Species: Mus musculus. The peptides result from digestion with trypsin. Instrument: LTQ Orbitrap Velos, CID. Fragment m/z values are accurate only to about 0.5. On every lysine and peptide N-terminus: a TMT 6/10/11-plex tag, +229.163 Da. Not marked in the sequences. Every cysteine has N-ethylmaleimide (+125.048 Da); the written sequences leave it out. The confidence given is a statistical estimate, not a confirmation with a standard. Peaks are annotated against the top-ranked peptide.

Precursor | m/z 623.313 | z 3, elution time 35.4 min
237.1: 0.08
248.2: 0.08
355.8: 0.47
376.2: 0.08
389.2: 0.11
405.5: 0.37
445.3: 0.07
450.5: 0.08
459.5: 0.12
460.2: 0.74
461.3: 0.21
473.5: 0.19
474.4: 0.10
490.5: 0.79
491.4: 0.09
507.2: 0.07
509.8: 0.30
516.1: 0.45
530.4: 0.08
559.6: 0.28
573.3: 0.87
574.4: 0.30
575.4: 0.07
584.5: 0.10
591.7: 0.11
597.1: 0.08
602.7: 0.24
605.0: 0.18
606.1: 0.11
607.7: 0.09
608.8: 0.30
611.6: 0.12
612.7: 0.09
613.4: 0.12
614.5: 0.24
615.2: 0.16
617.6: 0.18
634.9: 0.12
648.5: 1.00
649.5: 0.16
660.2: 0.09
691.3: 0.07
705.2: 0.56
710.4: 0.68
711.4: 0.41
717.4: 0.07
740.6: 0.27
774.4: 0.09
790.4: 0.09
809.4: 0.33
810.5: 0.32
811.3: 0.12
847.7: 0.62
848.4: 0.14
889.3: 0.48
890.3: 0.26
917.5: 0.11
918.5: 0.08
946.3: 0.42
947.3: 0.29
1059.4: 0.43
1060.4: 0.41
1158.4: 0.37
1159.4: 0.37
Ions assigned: y6++ 355.8, y3 389.2, y7++ 405.5, b5++ 445.3, y4 460.2, y4 isotope 461.3, y9++ 490.5, b7++ 530.4, y5 573.3, y5 isotope 574.4, y11++ 605.0, precursor-H2O+++ 617.6, b9++ 648.5, b3 660.2, y6 710.4, y6 isotope 711.4, b11++ 740.6, b4 774.4, y7 809.4, b13++ 847.7, b5 889.3, b5 isotope 890.3, b6 946.3, b6 isotope 947.3, b7 1059.4, b8 1158.4
Putative IDs: {"CSDNDGIVHIAVDR": "99%"}
Molecular formula: C75[13C]4H127N22[15N]O27S | Cleavages seen: 10 of 13 | Protein match: Inner nuclear membrane protein Man1 (Lemd3, Q9WU40) | Position in protein: 824-837 | Measured neutral mass: 1866.917 Da | Stretches of unproven order: C1-D3, V12-D13